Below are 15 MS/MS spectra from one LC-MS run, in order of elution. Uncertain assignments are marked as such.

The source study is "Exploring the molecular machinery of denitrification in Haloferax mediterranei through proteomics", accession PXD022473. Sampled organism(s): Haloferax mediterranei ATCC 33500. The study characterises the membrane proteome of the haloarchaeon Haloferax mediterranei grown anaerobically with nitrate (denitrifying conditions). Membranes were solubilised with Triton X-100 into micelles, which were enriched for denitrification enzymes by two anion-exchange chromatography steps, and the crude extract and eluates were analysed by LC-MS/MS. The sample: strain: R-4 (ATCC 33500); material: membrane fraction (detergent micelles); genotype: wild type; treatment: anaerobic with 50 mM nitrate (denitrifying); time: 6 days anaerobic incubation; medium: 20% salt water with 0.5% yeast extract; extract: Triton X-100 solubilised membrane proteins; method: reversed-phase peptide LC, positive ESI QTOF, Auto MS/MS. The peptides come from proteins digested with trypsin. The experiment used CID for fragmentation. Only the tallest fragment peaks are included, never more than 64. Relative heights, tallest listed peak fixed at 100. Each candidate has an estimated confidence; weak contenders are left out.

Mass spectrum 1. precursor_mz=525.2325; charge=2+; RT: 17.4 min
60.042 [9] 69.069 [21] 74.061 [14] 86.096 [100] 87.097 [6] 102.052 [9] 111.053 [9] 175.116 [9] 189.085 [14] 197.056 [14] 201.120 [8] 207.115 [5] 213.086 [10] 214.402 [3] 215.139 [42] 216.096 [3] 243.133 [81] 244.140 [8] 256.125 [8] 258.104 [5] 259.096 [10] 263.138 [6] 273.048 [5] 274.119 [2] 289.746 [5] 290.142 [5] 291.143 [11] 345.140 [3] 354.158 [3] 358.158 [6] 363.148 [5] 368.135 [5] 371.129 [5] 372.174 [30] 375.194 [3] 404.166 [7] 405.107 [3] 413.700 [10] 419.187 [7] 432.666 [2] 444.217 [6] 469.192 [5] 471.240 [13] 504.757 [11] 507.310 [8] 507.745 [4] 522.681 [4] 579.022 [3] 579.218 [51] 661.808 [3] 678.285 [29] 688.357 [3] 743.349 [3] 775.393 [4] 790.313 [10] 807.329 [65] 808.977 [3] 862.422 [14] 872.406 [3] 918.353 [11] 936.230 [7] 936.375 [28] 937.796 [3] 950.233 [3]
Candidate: IEEVC(+57.02)EDR [high]
Labelled peaks: 175.116 -> y1; 290.142 -> y2; 419.187 -> y3; 579.218 -> y4; 678.285 -> y5; 807.329 -> y6; 404.166 -> y6 2+; 936.375 -> y7; 243.133 -> b2; 372.174 -> b3; 471.240 -> b4; 790.313 -> y6-NH3; 918.353 -> y7-H2O; 215.139 -> a2; 358.158 -> internal EEV; 405.107 -> internal C(+57.02)ED; 86.096 -> Imm-L/I
Likely also present: TSSSVDVEAR (2+, m/z 525.76): 189.085 -> b2; 363.148 -> b4; 688.357 -> y6; 775.393 -> y7; 862.422 -> y8

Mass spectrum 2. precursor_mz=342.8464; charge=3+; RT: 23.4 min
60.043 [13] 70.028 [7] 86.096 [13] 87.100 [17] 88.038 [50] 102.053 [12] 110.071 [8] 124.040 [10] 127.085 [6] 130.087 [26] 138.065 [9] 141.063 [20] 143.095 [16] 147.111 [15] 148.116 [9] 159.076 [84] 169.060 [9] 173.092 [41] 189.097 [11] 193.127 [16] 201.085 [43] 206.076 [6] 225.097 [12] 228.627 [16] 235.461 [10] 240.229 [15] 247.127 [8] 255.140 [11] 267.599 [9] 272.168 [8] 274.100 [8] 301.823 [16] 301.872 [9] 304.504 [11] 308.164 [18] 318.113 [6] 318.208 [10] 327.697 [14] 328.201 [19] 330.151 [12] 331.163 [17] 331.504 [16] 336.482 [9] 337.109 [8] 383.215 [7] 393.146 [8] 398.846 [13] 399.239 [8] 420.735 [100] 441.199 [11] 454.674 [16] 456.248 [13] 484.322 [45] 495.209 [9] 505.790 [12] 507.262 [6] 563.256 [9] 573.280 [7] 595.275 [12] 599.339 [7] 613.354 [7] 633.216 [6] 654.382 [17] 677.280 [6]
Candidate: DAGESHLGIK [fairly high]
Labelled peaks: 147.111 -> y1; 654.382 -> y6; 327.697 -> y6 2+; 420.735 -> y8 2+; 456.248 -> y9 2+; 130.087 -> y1-NH3; 383.215 -> y7-H2O 2+; 169.060 -> b2-H2O; 88.038 -> a1; 159.076 -> a2; 274.100 -> internal GES; 60.043 -> Imm-S; 86.096 -> Imm-L/I; 102.053 -> Imm-E; 110.071 -> Imm-H

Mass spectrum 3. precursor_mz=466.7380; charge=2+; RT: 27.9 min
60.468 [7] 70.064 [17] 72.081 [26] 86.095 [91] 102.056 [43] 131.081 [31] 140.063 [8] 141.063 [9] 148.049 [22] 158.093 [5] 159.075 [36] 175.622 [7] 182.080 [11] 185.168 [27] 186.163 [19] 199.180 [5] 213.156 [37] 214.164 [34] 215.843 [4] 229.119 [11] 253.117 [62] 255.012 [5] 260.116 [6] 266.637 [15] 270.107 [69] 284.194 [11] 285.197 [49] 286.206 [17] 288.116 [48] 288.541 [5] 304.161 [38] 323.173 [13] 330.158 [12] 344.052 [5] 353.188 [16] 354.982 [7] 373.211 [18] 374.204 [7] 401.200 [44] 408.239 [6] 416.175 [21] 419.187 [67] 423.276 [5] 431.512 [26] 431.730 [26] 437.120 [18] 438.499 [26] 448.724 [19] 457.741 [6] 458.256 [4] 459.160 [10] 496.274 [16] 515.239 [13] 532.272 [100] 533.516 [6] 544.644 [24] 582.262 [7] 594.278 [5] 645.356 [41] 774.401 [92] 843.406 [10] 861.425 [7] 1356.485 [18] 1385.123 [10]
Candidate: ASEILDER [high]
Labelled peaks: 304.161 -> y2; 419.187 -> y3; 532.272 -> y4; 266.637 -> y4 2+; 645.356 -> y5; 774.401 -> y6; 861.425 -> y7; 159.075 -> b2; 288.116 -> b3; 401.200 -> b4; 158.093 -> y1-NH3; 515.239 -> y4-NH3; 843.406 -> y7-H2O; 141.063 -> b2-H2O; 270.107 -> b3-H2O; 496.274 -> b5-H2O; 131.081 -> a2; 457.741 -> precursor-H2O 2+; 229.119 -> internal LD; 86.095 -> Imm-L/I

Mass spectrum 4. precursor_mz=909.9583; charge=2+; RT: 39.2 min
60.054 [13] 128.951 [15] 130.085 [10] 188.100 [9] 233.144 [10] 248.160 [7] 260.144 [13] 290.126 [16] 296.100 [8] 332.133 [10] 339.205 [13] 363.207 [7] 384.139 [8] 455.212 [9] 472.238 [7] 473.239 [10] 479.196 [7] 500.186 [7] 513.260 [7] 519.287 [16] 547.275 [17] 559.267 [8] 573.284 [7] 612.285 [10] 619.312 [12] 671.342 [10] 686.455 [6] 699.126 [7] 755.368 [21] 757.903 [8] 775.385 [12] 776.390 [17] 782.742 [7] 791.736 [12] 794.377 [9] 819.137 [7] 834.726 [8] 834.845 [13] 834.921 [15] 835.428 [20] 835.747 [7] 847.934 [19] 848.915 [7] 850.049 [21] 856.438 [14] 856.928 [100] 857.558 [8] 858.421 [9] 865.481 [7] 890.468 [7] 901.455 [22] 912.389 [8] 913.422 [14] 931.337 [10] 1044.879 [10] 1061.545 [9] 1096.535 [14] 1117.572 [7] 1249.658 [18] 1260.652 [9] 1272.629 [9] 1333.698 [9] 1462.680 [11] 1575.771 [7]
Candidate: DKLDSAQTAISAAGGANTK [fairly high]
Labelled peaks: 248.160 -> y2; 547.275 -> y6; 776.390 -> y9; 1061.545 -> y12; 1260.652 -> y14; 1462.680 -> y16; 1575.771 -> y17; 472.238 -> b4; 559.267 -> b5; 1272.629 -> b13; 130.085 -> y1-NH3; 473.239 -> y5-NH3; 671.342 -> y8-H2O; 339.205 -> b3-H2O; 455.212 -> b4-NH3; 612.285 -> b6-H2O; 913.422 -> b9-NH3; 513.260 -> b10-H2O 2+; 901.455 -> precursor-NH3 2+

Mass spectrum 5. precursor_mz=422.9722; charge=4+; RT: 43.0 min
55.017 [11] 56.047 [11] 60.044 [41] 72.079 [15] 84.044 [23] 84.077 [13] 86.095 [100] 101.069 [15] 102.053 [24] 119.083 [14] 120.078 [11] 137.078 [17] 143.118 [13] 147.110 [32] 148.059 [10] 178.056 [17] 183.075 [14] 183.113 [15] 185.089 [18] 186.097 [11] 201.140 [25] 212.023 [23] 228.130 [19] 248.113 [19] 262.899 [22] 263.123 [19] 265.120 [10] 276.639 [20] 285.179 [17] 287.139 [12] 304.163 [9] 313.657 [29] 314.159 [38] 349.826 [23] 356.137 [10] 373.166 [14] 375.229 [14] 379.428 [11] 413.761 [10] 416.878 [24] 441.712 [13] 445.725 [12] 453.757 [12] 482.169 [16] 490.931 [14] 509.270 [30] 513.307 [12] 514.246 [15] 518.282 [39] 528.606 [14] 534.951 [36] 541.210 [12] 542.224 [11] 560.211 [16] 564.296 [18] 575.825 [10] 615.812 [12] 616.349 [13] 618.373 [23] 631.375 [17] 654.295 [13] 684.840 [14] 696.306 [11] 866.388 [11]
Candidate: SMHQGIEFQKQVTR [fairly high]
Labelled peaks: 375.229 -> y3; 631.375 -> y5; 453.757 -> y7 2+; 518.282 -> y8 2+; 490.931 -> y12 3+; 356.137 -> b3; 541.210 -> b5; 654.295 -> b6; 509.270 -> y8-H2O 2+; 60.044 -> a1; 72.079 -> Imm-V; 84.044 -> Imm-E-H2O; 86.095 -> Imm-L/I; 101.069 -> Imm-Q; 102.053 -> Imm-E; 120.078 -> Imm-F

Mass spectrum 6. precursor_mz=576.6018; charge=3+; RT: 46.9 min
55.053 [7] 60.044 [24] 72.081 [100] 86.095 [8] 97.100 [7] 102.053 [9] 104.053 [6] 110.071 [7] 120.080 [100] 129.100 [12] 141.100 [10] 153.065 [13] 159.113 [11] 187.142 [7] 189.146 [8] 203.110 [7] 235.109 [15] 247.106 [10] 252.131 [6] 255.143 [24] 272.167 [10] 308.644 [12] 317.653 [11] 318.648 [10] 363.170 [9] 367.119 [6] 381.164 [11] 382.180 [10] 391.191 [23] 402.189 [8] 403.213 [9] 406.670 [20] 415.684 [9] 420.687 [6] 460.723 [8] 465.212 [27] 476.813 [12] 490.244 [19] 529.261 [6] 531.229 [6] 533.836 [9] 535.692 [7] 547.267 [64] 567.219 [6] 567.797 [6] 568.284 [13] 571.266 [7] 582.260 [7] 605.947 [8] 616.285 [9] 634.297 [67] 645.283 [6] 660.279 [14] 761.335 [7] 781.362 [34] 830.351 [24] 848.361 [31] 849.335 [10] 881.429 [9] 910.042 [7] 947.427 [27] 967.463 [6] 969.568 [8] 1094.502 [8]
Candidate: KEDGTETSVFSGSMPR [high]
Labelled peaks: 272.167 -> y2; 403.213 -> y3; 490.244 -> y4; 547.267 -> y5; 634.297 -> y6; 317.653 -> y6 2+; 781.362 -> y7; 391.191 -> y7 2+; 967.463 -> y9; 660.279 -> b6; 761.335 -> b7; 381.164 -> b7 2+; 848.361 -> b8; 947.427 -> b9; 1094.502 -> b10; 255.143 -> y2-NH3; 529.261 -> y5-H2O; 616.285 -> y6-H2O; 308.644 -> y6-H2O 2+; 382.180 -> y7-H2O 2+; 830.351 -> b8-H2O; 415.684 -> b8-H2O 2+; 465.212 -> b9-H2O 2+; 582.260 -> b11-H2O 2+; 235.109 -> internal FS; 60.044 -> Imm-S; 72.081 -> Imm-V; 104.053 -> Imm-M; 120.080 -> Imm-F

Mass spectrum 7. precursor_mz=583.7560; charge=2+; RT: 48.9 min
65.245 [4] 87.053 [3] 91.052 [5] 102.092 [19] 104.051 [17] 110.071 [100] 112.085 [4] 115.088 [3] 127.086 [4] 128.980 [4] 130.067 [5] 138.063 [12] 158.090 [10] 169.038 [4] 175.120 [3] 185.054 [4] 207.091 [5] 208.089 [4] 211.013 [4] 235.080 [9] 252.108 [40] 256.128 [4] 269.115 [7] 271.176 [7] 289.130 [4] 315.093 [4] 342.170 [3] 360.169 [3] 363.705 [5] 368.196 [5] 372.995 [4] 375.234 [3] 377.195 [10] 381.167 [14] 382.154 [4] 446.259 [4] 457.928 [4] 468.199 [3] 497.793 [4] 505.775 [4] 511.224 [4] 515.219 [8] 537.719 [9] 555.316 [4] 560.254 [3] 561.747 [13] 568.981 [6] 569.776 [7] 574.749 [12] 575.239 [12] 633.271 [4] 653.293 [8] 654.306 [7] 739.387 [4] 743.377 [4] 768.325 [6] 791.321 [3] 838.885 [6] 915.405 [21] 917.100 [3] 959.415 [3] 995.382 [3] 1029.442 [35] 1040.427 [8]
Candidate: HNFDFEAMR [high]
Labelled peaks: 175.120 -> y1; 377.195 -> y3; 768.325 -> y6; 915.405 -> y7; 1029.442 -> y8; 515.219 -> y8 2+; 252.108 -> b2; 158.090 -> y1-NH3; 289.130 -> y2-NH3; 360.169 -> y3-NH3; 235.080 -> b2-NH3; 381.167 -> b3-H2O; 382.154 -> b3-NH3; 574.749 -> precursor-H2O 2+; 575.239 -> precursor-NH3 2+; 104.051 -> Imm-M; 110.071 -> Imm-H; 112.085 -> Imm-R-NH3

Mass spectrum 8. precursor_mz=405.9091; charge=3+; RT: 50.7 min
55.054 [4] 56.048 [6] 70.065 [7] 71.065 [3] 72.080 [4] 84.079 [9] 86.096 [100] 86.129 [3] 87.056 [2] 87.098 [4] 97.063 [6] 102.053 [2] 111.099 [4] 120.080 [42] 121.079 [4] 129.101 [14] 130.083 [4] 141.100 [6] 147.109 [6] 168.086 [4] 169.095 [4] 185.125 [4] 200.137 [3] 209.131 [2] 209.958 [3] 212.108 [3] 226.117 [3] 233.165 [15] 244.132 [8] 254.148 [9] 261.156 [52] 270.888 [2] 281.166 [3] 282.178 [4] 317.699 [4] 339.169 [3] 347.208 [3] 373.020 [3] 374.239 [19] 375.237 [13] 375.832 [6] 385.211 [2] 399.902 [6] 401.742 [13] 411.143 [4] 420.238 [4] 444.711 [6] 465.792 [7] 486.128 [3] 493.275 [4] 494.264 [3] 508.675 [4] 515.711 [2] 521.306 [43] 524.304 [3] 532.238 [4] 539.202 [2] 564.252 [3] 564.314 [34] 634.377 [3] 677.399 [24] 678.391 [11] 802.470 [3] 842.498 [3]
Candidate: EGVKPALFINK [high]
Labelled peaks: 261.156 -> y2; 374.239 -> y3; 521.306 -> y4; 317.699 -> y5 2+; 802.470 -> y7; 401.742 -> y7 2+; 465.792 -> y8 2+; 129.101 -> y1-H2O; 244.132 -> y2-NH3; 493.275 -> b5-H2O; 494.264 -> b5-NH3; 564.314 -> b6-H2O; 677.399 -> b7-H2O; 102.053 -> a1; 399.902 -> precursor-H2O 3+; 70.065 -> Imm-P; 72.080 -> Imm-V; 86.096 -> Imm-L/I; 87.056 -> Imm-N; 120.080 -> Imm-F; 87.098 -> Imm-L/I 13C

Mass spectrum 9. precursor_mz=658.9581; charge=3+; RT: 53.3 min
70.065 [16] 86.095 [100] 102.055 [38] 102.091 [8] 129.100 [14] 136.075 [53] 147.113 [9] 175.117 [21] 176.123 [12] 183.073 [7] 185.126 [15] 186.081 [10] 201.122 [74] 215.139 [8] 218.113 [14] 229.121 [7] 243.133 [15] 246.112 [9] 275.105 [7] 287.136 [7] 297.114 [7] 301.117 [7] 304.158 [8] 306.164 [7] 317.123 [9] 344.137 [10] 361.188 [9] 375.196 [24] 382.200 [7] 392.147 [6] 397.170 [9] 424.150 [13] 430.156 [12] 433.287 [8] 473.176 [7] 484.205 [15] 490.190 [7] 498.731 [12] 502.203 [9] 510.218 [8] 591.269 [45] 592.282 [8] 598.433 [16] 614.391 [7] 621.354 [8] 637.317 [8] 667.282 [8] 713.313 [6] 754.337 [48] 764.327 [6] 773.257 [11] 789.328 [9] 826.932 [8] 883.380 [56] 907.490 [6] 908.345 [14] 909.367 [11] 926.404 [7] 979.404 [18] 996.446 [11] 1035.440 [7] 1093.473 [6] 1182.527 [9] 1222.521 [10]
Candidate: DLDGTYEGGAIEYSEAER [fairly high]
Labelled peaks: 175.117 -> y1; 304.158 -> y2; 375.196 -> y3; 591.269 -> y5; 754.337 -> y6; 883.380 -> y7; 996.446 -> y8; 498.731 -> y8 2+; 229.121 -> b2; 344.137 -> b3; 502.203 -> b5; 908.345 -> b9; 979.404 -> b10; 287.136 -> y2-NH3; 484.205 -> b5-H2O; 201.122 -> a2; 185.126 -> internal AI; 215.139 -> internal IE-CO; 243.133 -> internal IE; 86.095 -> Imm-L/I; 102.055 -> Imm-E; 136.075 -> Imm-Y

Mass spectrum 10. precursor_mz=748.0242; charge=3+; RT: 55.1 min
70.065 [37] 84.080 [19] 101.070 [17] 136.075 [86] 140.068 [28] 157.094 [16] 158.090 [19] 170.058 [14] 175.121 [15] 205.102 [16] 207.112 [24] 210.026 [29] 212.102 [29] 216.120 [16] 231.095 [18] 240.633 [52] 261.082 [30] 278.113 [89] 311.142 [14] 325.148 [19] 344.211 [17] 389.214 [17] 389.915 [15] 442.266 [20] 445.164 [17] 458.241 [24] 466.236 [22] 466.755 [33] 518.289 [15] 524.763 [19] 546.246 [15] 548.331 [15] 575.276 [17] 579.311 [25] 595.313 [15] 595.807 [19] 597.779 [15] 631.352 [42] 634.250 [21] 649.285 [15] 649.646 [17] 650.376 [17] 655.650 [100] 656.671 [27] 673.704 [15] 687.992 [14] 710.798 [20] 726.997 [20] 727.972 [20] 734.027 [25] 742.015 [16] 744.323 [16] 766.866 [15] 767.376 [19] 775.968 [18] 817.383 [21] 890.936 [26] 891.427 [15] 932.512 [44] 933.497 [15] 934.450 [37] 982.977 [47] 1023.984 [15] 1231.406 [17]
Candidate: YNPSFTEDVAADPNAAVHPAR [fairly high]
Labelled peaks: 175.121 -> y1; 240.633 -> y4 2+; 650.376 -> y6; 932.512 -> y9; 466.755 -> y9 2+; 595.313 -> y12 2+; 766.866 -> y15 2+; 890.936 -> y17 2+; 934.450 -> y18 2+; 982.977 -> y19 2+; 655.650 -> y19 3+; 278.113 -> b2; 158.090 -> y1-NH3; 458.241 -> y9-NH3 2+; 261.082 -> b2-NH3; 445.164 -> b4-NH3; 742.015 -> precursor-H2O 3+; 70.065 -> Imm-P; 136.075 -> Imm-Y

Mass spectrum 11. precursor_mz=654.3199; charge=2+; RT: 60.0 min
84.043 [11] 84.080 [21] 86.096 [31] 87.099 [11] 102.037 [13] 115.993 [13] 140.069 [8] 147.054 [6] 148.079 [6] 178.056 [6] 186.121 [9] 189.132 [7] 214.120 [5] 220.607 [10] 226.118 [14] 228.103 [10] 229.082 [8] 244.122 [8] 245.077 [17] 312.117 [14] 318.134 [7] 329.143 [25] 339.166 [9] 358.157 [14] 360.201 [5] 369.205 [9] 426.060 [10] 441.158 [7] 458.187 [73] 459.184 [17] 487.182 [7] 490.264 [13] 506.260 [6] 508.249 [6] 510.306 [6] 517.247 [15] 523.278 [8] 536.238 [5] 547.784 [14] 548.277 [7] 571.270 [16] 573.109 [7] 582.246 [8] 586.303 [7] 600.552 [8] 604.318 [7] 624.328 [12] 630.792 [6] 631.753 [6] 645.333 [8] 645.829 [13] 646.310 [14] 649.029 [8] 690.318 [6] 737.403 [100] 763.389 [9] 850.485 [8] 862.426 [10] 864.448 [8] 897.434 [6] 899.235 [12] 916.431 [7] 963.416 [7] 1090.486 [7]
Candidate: QPYGADPYAGLR [fairly high]
Labelled peaks: 862.426 -> y8; 226.118 -> b2; 517.247 -> b5; 963.416 -> b9; 84.043 -> Imm-Q-NH3; 86.096 -> Imm-L/I

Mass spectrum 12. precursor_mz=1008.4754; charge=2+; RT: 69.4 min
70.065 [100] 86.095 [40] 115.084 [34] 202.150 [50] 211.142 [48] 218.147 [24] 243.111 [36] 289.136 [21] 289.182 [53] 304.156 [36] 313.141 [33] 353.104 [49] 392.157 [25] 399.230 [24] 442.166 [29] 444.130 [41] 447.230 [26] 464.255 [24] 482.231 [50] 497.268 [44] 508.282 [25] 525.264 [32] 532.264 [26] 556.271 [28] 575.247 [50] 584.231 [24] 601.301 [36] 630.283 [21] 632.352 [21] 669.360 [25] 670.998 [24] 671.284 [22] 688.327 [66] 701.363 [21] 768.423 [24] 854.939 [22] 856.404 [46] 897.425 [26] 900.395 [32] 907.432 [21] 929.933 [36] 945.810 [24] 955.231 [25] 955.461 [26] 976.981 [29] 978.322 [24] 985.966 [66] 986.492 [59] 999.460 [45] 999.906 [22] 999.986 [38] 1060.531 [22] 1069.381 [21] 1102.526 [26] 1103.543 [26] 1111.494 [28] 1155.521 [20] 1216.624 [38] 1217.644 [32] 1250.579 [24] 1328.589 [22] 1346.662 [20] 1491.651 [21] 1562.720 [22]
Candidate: IPDGAAYFATGGFDSEQAAK [fairly high]
Labelled peaks: 218.147 -> y2; 289.182 -> y3; 1328.589 -> y13; 1491.651 -> y14; 1562.720 -> y15; 211.142 -> b2; 525.264 -> b6; 688.327 -> b7; 399.230 -> y4-H2O; 1250.579 -> b13-H2O; 497.268 -> a6; 999.460 -> precursor-H2O 2+; 70.065 -> Imm-P; 86.095 -> Imm-L/I

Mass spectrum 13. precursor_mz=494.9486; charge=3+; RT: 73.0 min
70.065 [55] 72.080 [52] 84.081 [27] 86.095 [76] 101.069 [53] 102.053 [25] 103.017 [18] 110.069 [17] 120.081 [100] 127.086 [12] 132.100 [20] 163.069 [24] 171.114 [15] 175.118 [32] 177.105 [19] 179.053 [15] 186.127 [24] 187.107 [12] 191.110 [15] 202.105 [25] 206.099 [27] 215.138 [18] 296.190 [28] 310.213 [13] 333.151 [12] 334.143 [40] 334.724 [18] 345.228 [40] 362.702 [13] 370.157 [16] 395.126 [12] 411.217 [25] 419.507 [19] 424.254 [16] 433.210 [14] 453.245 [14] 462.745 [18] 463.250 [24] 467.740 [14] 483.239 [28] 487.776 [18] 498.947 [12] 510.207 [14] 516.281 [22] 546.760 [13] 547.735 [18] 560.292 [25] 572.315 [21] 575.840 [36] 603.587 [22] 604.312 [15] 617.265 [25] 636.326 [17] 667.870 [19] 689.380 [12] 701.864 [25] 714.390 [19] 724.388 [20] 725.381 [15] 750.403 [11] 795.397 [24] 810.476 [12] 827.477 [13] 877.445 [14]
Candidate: GFQLLSIAGGHAGVR [low]
Labelled peaks: 175.118 -> y1; 724.388 -> y8; 362.702 -> y8 2+; 575.840 -> y12 2+; 333.151 -> b3; 636.326 -> y7-NH3; 177.105 -> a2; 72.080 -> Imm-V; 86.095 -> Imm-L/I; 110.069 -> Imm-H; 120.081 -> Imm-F

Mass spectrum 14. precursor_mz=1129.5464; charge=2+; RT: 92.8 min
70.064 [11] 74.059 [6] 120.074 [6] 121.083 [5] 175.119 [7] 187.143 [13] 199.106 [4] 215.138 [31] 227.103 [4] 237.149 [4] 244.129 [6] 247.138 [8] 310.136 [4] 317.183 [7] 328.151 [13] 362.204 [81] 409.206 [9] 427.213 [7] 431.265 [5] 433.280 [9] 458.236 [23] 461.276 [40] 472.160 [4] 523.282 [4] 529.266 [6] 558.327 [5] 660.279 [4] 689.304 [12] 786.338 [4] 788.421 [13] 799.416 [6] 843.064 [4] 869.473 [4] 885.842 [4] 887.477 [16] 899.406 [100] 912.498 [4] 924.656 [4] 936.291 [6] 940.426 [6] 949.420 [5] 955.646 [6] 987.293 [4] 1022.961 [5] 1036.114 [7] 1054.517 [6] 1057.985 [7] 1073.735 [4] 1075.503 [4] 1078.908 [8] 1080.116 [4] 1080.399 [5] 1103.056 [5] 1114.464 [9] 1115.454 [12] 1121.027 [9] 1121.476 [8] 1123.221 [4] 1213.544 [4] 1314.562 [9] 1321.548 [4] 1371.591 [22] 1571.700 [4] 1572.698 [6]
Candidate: TLFVPETVGTVDYFC(+57.02)APGER [high]
Labelled peaks: 175.119 -> y1; 458.236 -> y4; 529.266 -> y5; 689.304 -> y6; 1114.464 -> y9; 1213.544 -> y10; 1314.562 -> y11; 1371.591 -> y12; 1571.700 -> y14; 899.406 -> y16 2+; 215.138 -> b2; 362.204 -> b3; 461.276 -> b4; 558.327 -> b5; 788.421 -> b7; 887.477 -> b8; 940.426 -> y17-NH3 2+; 869.473 -> b8-H2O; 74.059 -> a1; 187.143 -> a2; 433.280 -> a4; 1121.027 -> precursor-NH3 2+; 199.106 -> internal PE-CO; 227.103 -> internal PE; 328.151 -> internal PET; 70.064 -> Imm-P; 1572.698 -> y14 13C

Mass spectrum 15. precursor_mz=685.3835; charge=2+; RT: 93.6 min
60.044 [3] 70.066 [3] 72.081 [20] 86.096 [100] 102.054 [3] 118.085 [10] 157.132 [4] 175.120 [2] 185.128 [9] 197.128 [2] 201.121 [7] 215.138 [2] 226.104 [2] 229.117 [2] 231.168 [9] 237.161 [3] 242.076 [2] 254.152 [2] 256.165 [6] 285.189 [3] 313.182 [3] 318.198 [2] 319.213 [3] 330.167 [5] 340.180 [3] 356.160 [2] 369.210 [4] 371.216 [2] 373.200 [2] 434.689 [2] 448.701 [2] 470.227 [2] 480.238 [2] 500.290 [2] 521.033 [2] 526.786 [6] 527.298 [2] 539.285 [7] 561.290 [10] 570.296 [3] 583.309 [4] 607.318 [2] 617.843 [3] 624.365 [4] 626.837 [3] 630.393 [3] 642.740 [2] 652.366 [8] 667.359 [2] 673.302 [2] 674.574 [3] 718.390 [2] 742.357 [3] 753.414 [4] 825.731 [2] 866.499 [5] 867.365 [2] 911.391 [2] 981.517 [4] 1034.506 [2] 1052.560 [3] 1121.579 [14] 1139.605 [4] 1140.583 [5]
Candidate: ALAGPEITLDASLV [high]
Labelled peaks: 118.085 -> y1; 231.168 -> y2; 318.198 -> y3; 718.390 -> y7; 185.128 -> b2; 256.165 -> b3; 313.182 -> b4; 539.285 -> b6; 652.366 -> b7; 753.414 -> b8; 866.499 -> b9; 981.517 -> b10; 1052.560 -> b11; 1139.605 -> b12; 1121.579 -> b12-H2O; 157.132 -> a2; 285.189 -> a4; 197.128 -> internal IT-H2O; 201.121 -> internal SL; 215.138 -> internal IT; 229.117 -> internal LD; 330.167 -> internal TLD; 60.044 -> Imm-S; 70.066 -> Imm-P; 72.081 -> Imm-V; 86.096 -> Imm-L/I; 102.054 -> Imm-E